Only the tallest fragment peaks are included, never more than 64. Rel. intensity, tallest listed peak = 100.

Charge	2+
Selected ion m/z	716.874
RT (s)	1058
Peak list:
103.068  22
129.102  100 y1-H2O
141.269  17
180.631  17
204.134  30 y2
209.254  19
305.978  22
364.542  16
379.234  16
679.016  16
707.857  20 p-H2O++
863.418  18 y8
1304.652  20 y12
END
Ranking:
* KAIQESNDTNKGK [0.90]
Theoretical neutral mass: 1431.7318 Da | Matched intensity: 56% | From protein: UPF0729 protein C18orf32 (C18orf32, Q8TCD1) | Position in protein: 39-51 | Precursor neutral mass: 1431.733 Da | Residues whose order the peaks leave open: A2-E5, S6-K11, G12-K13

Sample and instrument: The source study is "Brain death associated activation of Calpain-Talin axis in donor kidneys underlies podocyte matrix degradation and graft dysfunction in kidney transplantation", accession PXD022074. The material is from Homo sapiens. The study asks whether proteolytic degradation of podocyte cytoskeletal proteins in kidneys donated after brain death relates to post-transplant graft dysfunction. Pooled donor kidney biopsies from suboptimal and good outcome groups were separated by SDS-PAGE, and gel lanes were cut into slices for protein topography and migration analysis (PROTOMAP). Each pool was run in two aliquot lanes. Experimental condition: run type: fraction series; material: kidney cortex biopsy, pooled; fraction: gel slice 23. Protein digestion was performed with trypsin. MS used: Q Exactive HF.